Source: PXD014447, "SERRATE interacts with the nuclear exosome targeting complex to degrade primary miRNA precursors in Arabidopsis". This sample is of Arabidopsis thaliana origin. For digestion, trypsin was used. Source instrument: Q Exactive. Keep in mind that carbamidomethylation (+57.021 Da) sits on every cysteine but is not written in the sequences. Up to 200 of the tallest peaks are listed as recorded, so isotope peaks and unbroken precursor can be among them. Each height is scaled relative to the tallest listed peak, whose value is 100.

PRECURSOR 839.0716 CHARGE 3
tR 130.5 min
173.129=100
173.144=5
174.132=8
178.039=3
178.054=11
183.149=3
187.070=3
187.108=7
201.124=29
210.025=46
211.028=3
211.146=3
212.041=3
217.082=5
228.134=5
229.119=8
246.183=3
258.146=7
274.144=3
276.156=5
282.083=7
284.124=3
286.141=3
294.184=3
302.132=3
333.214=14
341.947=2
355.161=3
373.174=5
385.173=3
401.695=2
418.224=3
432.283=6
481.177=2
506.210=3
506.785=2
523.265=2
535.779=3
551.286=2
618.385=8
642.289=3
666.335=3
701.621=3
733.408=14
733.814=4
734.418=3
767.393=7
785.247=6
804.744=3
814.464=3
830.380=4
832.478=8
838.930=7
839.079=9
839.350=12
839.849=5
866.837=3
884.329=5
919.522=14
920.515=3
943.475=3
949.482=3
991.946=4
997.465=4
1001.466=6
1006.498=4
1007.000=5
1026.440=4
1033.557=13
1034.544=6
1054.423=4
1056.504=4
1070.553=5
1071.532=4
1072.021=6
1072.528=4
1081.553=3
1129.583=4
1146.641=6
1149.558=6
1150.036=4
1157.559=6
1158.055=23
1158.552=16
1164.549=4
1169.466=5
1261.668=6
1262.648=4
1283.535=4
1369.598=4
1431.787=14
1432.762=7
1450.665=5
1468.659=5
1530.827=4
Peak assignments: a2 at 173.13, a2 13C at 174.13, int. SV at 187.11, b2 at 201.12, int. IN at 228.13, int. ID at 229.12, y2 at 246.18, b3 at 258.15, int. LGD at 286.14, y3 at 333.21, b4-H2O at 355.16, b4 at 373.17, y4 at 432.28, y6 at 618.39, y7 at 733.41, y7 13C at 734.42, y8-H2O at 814.46, y8 at 832.48, parent^3 at 839.08, y18^2 at 949.48, y19^2 at 1006.50, y19^2 13C at 1007.00, y10 at 1033.56, y11 at 1146.64, y22^2 at 1158.06, y22^2 13C at 1158.55, y12 at 1261.67, y14 at 1431.79
Rank 1: SLGDMNDN(+0.98)HVGIDINSVDSVVSVK, high; or SLGDMN(+0.98)DNHVGIDINSVDSVVSVK, very low
The fragments leave the site open.
Modified residues: deamidation on N8
Chemical formula: C104H171N29O41S
Calculated monoisotopic mass: 2514.1908 Da
Mass error: +0.9 ppm
Share of listed intensity explained: 50%
Source protein: Lectin-like protein At1g53070 (At1g53070, Q9LNN2)
Protein positions: 157-180
Taxon: Arabidopsis thaliana
Order not shown by the fragments: S1-L2, D7-V10, G11-I12, N15-S16, S19-V20, V23-K24